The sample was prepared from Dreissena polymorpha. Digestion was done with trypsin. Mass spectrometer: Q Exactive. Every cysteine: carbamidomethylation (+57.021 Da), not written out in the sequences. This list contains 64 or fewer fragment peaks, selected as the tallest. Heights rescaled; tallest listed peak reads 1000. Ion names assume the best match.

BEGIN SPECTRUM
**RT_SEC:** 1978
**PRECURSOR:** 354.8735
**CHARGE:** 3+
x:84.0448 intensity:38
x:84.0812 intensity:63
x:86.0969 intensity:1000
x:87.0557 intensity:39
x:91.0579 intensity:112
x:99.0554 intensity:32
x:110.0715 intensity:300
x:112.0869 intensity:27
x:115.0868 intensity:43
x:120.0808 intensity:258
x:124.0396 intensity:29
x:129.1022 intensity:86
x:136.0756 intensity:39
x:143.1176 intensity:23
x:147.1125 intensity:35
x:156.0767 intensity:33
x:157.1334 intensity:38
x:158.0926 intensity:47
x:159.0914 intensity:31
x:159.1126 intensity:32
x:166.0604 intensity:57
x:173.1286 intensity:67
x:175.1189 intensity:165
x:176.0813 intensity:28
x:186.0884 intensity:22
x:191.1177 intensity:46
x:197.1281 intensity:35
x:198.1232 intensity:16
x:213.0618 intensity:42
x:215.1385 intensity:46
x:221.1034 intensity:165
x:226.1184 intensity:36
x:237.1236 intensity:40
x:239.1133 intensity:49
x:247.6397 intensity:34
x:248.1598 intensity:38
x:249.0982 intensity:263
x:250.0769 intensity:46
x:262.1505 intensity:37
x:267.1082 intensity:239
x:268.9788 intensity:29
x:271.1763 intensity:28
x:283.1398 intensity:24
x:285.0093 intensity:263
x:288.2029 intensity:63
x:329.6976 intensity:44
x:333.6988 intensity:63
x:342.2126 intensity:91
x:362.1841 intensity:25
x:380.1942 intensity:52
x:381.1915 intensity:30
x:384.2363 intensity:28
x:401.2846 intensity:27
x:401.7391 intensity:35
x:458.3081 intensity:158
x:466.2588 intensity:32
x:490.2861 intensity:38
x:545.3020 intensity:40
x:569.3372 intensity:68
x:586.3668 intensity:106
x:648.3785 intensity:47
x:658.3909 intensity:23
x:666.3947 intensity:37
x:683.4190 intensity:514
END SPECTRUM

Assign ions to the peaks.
{"84.0448": "E-H2O immonium", "86.0969": "L/I immonium", "110.0715": "H immonium", "112.0869": "R-NH3 immonium", "158.0926": "y1-NH3", "175.1189": "y1", "186.0884": "QG internal", "198.1232": "PQ-CO internal", "215.1385": "a2", "226.1184": "PQ internal", "239.1133": "EH-CO internal", "249.0982": "EH-H2O internal", "267.1082": "EH internal", "271.1763": "y2-NH3", "283.1398": "PQG internal", "288.2029": "y2", "333.6988": "y6-NH3(2+)", "342.2126": "y6(2+)", "362.1841": "b3-H2O", "380.1942": "b3", "401.2846": "y3", "458.3081": "y4", "466.2588": "y8-H2O(2+)", "569.3372": "y5-NH3", "586.3668": "y5", "666.3947": "y6-NH3", "683.4190": "y6"}

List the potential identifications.
* LEHPQGLLR (99%)

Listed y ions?
y1, y2, y3, y4, y5 and y6.